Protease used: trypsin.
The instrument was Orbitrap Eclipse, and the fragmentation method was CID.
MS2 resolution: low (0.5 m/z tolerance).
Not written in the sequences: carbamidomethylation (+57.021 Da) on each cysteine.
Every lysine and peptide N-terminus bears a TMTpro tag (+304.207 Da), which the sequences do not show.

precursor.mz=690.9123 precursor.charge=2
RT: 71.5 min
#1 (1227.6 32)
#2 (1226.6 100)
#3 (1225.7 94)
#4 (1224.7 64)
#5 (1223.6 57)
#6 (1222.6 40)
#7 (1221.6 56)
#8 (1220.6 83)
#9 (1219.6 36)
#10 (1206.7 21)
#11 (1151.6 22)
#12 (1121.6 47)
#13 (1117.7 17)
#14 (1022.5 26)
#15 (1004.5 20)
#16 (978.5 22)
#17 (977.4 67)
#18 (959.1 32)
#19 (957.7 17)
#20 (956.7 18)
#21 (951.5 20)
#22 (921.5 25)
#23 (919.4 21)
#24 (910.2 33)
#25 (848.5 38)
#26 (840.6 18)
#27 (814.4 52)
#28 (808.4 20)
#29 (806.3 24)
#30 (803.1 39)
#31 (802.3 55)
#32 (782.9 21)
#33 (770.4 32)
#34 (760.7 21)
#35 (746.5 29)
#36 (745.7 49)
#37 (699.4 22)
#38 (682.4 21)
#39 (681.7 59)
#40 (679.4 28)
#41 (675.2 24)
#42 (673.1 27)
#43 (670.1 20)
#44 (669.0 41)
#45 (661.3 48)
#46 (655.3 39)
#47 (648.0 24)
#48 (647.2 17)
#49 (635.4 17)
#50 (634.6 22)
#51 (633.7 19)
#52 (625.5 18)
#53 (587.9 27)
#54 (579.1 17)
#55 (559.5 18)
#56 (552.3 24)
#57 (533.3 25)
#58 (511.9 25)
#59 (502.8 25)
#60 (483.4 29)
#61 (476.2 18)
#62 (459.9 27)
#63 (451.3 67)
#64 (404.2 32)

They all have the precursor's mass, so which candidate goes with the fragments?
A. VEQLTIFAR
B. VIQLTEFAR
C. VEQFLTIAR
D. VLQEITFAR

Select C (VEQFLTIAR).

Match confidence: 99%
Explained peaks:
* 404.2 = b1+
* 533.3 = b2+
* 661.3 = b3+
* 681.7 = parent-H2O++
* 808.4 = b4+
* 848.5 = y7+
* 921.5 = b5+
* 977.4 = y8+
* 978.5 = y8+ isotope
* 1004.5 = b6-H2O+
* 1022.5 = b6+
* 1117.7 = b7-H2O+
* 1206.7 = b8+